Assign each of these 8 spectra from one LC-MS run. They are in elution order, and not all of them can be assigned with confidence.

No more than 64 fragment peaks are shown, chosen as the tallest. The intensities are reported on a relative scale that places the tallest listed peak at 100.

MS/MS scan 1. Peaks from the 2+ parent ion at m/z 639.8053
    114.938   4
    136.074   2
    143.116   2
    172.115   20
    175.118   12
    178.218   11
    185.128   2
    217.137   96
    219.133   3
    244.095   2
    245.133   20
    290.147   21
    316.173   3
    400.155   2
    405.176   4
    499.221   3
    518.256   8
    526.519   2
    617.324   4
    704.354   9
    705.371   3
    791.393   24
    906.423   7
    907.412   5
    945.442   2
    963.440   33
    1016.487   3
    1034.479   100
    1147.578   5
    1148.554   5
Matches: {"MIAGDSSVLDDR": "very high, 99%"}
Mods: none; Matched intensity: 85%; Neutral mass: 1277.596 Da; Termini: one end was not made by the enzyme; Stretches of unproven order: none
Matched peaks:
    114.938   4 <unassigned>
    136.074   2 <unassigned>
    143.116   2 <unassigned>
    172.115   20 <unassigned>
    175.118   12 <y1+>
    178.218   11 <unassigned>
    185.128   2 <internal-IA>
    217.137   96 <a2+>
    219.133   3 <unassigned>
    244.095   2 <internal-AGD>
    245.133   20 <b2+>
    290.147   21 <y2+>
    316.173   3 <b3+>
    400.155   2 <unassigned>
    405.176   4 <y3+>
    499.221   3 <unassigned>
    518.256   8 <y4+>
    526.519   2 <unassigned>
    617.324   4 <y5+>
    704.354   9 <y6+>
    705.371   3 <unassigned>
    791.393   24 <y7+>
    906.423   7 <y8+>
    907.412   5 <unassigned>
    945.442   2 <y9-H2O+>
    963.440   33 <y9+>
    1016.487   3 <unassigned>
    1034.479   100 <y10+>
    1147.578   5 <y11+>
    1148.554   5 <unassigned>

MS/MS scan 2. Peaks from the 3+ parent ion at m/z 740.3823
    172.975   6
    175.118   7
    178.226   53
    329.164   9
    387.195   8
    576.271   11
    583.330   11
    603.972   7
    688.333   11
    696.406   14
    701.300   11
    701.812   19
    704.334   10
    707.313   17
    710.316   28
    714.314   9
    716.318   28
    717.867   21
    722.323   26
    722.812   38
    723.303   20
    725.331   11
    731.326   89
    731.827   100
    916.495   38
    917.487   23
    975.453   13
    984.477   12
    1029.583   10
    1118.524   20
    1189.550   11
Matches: {"RAGIANLYGLAGSGNVQGEDQK with an M+1 precursor": "high, 90%"}
Mods: none; Matched intensity: 18%; Neutral mass: 2218.125 Da (M+1 peak); Stretches of unproven order: R1-N6, Y8-G9, G12-V16, G18-K22
Matched peaks:
    172.975   6 <unassigned>
    175.118   7 <unassigned>
    178.226   53 <unassigned>
    329.164   9 <unassigned>
    387.195   8 <unassigned>
    576.271   11 <y5+>
    583.330   11 <b6+>
    603.972   7 <unassigned>
    688.333   11 <unassigned>
    696.406   14 <b7+>
    701.300   11 <unassigned>
    701.812   19 <unassigned>
    704.334   10 <y6+>
    707.313   17 <unassigned>
    710.316   28 <unassigned>
    714.314   9 <unassigned>
    716.318   28 <unassigned>
    717.867   21 <unassigned>
    722.323   26 <unassigned>
    722.812   38 <unassigned>
    723.303   20 <unassigned>
    725.331   11 <unassigned>
    731.326   89 <unassigned>
    731.827   100 <unassigned>
    916.495   38 <b9+>
    917.487   23 <unassigned>
    975.453   13 <unassigned>
    984.477   12 <unassigned>
    1029.583   10 <b10+>
    1118.524   20 <y11+>
    1189.550   11 <y12+>

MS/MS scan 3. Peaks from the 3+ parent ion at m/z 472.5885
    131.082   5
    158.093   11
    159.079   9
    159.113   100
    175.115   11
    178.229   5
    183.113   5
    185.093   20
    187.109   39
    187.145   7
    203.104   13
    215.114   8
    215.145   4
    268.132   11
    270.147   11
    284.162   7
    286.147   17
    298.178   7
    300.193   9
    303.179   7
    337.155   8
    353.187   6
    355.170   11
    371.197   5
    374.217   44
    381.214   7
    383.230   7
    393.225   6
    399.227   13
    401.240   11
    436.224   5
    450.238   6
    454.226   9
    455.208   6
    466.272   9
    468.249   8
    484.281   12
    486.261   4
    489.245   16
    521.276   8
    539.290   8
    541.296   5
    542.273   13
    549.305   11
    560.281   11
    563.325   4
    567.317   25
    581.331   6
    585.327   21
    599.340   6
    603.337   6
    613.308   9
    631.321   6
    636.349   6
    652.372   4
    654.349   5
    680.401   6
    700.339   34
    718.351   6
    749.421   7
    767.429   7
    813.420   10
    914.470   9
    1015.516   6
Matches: {"SVITTT(-h2o)ISAADAAGR": "low, 50%", "SVITT(-h2o)TISAADAAGR": "very low, 20%", "SVITTTIS(-h2o)AADAAGR": "very low, 15%"}
Localization is not certain.
Neutral mass: 1414.744 Da
Matched peaks, assuming the first:
    131.082   5 <internal-SA-CO>
    158.093   11 <y1-NH3+>
    159.079   9 <internal-SA>
    159.113   100 <a2+>
    175.115   11 <unassigned>
    178.229   5 <unassigned>
    183.113   5 <unassigned>
    185.093   20 <internal-TT(-h2o)>
    187.109   39 <b2+>
    187.145   7 <unassigned>
    203.104   13 <internal-TT>
    215.114   8 <y2-NH3+>
    215.145   4 <unassigned>
    268.132   11 <unassigned>
    270.147   11 <unassigned>
    284.162   7 <internal-T(-h2o)IS>
    286.147   17 <unassigned>
    298.178   7 <internal-TT(-h2o)I>
    300.193   9 <b3+>
    303.179   7 <y3+>
    337.155   8 <unassigned>
    353.187   6 <unassigned>
    355.170   11 <unassigned>
    371.197   5 <unassigned>
    374.217   44 <y4+>
    381.214   7 <unassigned>
    383.230   7 <b4-H2O+>
    393.225   6 <unassigned>
    399.227   13 <internal-ITTT(-h2o)>
    401.240   11 <b4+>
    436.224   5 <unassigned>
    450.238   6 <unassigned>
    454.226   9 <unassigned>
    455.208   6 <unassigned>
    466.272   9 <unassigned>
    468.249   8 <unassigned>
    484.281   12 <b5-H2O+>
    486.261   4 <unassigned>
    489.245   16 <y5+>
    521.276   8 <unassigned>
    539.290   8 <unassigned>
    541.296   5 <unassigned>
    542.273   13 <y6-H2O+>
    549.305   11 <unassigned>
    560.281   11 <y6+>
    563.325   4 <unassigned>
    567.317   25 <b6-H2O+>
    581.331   6 <unassigned>
    585.327   21 <b6+>
    599.340   6 <unassigned>
    603.337   6 <unassigned>
    613.308   9 <y7-H2O+>
    631.321   6 <y7+>
    636.349   6 <unassigned>
    652.372   4 <unassigned>
    654.349   5 <unassigned>
    680.401   6 <b7-H2O+>
    700.339   34 <y8-H2O+>
    718.351   6 <y8+>
    749.421   7 <unassigned>
    767.429   7 <b8-H2O+>
    813.420   10 <y9-H2O+>
    914.470   9 <y10+>
    1015.516   6 <y11+>

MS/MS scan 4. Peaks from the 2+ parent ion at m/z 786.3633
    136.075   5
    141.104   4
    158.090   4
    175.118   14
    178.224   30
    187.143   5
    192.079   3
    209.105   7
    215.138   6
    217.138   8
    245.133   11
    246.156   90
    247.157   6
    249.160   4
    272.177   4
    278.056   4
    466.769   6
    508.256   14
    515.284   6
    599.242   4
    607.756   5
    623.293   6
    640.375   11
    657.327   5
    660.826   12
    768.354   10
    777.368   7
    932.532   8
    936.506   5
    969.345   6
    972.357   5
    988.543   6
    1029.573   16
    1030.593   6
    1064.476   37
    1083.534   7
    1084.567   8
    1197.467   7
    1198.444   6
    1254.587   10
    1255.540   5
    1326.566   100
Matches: no peptide assigned
Neutral mass: 1570.712 Da

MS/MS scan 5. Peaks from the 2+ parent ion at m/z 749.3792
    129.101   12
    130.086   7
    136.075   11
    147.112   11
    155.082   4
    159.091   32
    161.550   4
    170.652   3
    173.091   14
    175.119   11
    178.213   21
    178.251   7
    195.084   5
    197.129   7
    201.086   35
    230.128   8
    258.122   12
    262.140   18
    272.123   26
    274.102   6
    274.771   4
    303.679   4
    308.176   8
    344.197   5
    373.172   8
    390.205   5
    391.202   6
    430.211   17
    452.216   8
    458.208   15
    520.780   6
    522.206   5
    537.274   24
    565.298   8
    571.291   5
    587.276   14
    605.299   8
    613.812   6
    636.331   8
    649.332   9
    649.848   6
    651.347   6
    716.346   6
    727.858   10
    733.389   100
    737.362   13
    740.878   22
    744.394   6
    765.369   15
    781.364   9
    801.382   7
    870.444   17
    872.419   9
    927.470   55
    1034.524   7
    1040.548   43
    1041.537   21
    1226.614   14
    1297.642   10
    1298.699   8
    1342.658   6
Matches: {"AEAWLGHPVFQDK": "very high, 99%"}
Mods: none; Matched intensity: 69%; Neutral mass: 1496.744 Da; Termini: one end was not made by the enzyme; Stretches of unproven order: A1-E2
Matched peaks:
    129.101   12 <y1-H2O+>
    130.086   7 <y1-NH3+>
    136.075   11 <unassigned>
    147.112   11 <y1+>
    155.082   4 <unassigned>
    159.091   32 <Imm-W>
    161.550   4 <unassigned>
    170.652   3 <unassigned>
    173.091   14 <a2+>
    175.119   11 <unassigned>
    178.213   21 <unassigned>
    178.251   7 <unassigned>
    195.084   5 <unassigned>
    197.129   7 <internal-PV>
    201.086   35 <b2+>
    230.128   8 <internal-AW-CO>
    258.122   12 <internal-AW>
    262.140   18 <y2+>
    272.123   26 <b3+>
    274.102   6 <unassigned>
    274.771   4 <unassigned>
    303.679   4 <unassigned>
    308.176   8 <unassigned>
    344.197   5 <internal-PVF>
    373.172   8 <y3-NH3+>
    390.205   5 <y3+>
    391.202   6 <unassigned>
    430.211   17 <a4+>
    452.216   8 <unassigned>
    458.208   15 <b4+>
    520.780   6 <y9++>
    522.206   5 <unassigned>
    537.274   24 <y4+>
    565.298   8 <unassigned>
    571.291   5 <b5+>
    587.276   14 <unassigned>
    605.299   8 <y10-NH3++>
    613.812   6 <y10++>
    636.331   8 <y5+>
    649.332   9 <y11++>
    649.848   6 <unassigned>
    651.347   6 <unassigned>
    716.346   6 <unassigned>
    727.858   10 <unassigned>
    733.389   100 <y6+>
    737.362   13 <unassigned>
    740.878   22 <prec-NH3++>
    744.394   6 <unassigned>
    765.369   15 <b7+>
    781.364   9 <unassigned>
    801.382   7 <unassigned>
    870.444   17 <y7+>
    872.419   9 <unassigned>
    927.470   55 <y8+>
    1034.524   7 <unassigned>
    1040.548   43 <y9+>
    1041.537   21 <unassigned>
    1226.614   14 <y10+>
    1297.642   10 <unassigned>
    1298.699   8 <unassigned>
    1342.658   6 <unassigned>

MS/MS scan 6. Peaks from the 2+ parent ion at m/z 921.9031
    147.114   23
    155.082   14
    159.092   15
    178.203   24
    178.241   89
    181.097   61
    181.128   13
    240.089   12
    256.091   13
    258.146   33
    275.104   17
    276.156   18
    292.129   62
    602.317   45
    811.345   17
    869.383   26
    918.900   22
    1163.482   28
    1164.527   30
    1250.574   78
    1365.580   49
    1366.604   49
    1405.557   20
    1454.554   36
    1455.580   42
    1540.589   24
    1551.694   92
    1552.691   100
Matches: {"YQWDSGYFQQEIEK with a sodium ion in place of a proton (+21.982 Da) (unlocalised)": "low, 40%"}
Neutral mass: 1841.792 Da
Matched peaks:
    147.114   23 <y1+>
    155.082   14 <unassigned>
    159.092   15 <Imm-W>
    178.203   24 <unassigned>
    178.241   89 <unassigned>
    181.097   61 <unassigned>
    181.128   13 <unassigned>
    240.089   12 <unassigned>
    256.091   13 <unassigned>
    258.146   33 <y2-H2O+>
    275.104   17 <b2-NH3+>
    276.156   18 <y2+>
    292.129   62 <b2+>
    602.317   45 <unassigned>
    811.345   17 <unassigned>
    869.383   26 <unassigned>
    918.900   22 <unassigned>
    1163.482   28 <unassigned>
    1164.527   30 <unassigned>
    1250.574   78 <y10+>
    1365.580   49 <y11+>
    1366.604   49 <unassigned>
    1405.557   20 <unassigned>
    1454.554   36 <b11+>
    1455.580   42 <unassigned>
    1540.589   24 <unassigned>
    1551.694   92 <y12+>
    1552.691   100 <y12+ iso1>

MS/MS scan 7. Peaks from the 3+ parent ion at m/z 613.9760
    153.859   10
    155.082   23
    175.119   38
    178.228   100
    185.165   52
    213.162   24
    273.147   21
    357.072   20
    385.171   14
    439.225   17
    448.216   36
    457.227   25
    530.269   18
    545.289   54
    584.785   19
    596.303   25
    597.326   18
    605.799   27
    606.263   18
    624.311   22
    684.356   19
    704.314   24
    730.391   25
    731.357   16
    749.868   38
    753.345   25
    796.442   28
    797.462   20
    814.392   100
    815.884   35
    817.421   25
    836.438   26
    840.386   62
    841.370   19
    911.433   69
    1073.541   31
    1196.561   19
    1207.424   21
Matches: {"LVEMTVPGAFEVPMAAR with a sodium ion in place of a proton (+21.982 Da); the site is not settled": "low, 40%"}
Neutral mass: 1838.906 Da
Matched peaks:
    153.859   10 <unassigned>
    155.082   23 <unassigned>
    175.119   38 <y1+>
    178.228   100 <unassigned>
    185.165   52 <a2+>
    213.162   24 <b2+>
    273.147   21 <y5++>
    357.072   20 <unassigned>
    385.171   14 <unassigned>
    439.225   17 <unassigned>
    448.216   36 <unassigned>
    457.227   25 <unassigned>
    530.269   18 <unassigned>
    545.289   54 <y5+>
    584.785   19 <unassigned>
    596.303   25 <unassigned>
    597.326   18 <unassigned>
    605.799   27 <unassigned>
    606.263   18 <unassigned>
    624.311   22 <unassigned>
    684.356   19 <unassigned>
    704.314   24 <unassigned>
    730.391   25 <unassigned>
    731.357   16 <unassigned>
    749.868   38 <y14++>
    753.345   25 <unassigned>
    796.442   28 <unassigned>
    797.462   20 <unassigned>
    814.392   100 <y15++>
    815.884   35 <unassigned>
    817.421   25 <unassigned>
    836.438   26 <unassigned>
    840.386   62 <unassigned>
    841.370   19 <unassigned>
    911.433   69 <unassigned>
    1073.541   31 <unassigned>
    1196.561   19 <b11+>
    1207.424   21 <unassigned>

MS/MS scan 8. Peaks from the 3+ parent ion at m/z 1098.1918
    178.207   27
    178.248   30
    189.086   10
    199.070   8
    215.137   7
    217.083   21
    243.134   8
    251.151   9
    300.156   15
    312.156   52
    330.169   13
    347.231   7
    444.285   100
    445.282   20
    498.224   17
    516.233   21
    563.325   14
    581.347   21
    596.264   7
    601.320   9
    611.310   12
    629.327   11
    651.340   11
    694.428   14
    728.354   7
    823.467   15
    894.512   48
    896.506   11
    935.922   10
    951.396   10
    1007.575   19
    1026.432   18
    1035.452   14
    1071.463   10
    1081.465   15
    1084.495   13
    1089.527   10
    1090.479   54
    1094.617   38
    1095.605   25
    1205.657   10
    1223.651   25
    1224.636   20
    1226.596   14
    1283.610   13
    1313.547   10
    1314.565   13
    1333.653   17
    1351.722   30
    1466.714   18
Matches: no reliable match
Neutral mass: 3291.554 Da

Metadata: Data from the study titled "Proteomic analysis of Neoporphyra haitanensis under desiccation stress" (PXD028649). Sample species: Pyropia haitanensis. Sample conditions: material: thalli; treatment: desiccation to 5% relative water content. Digestion enzyme: trypsin. These are HCD spectra acquired on Orbitrap Fusion Lumos.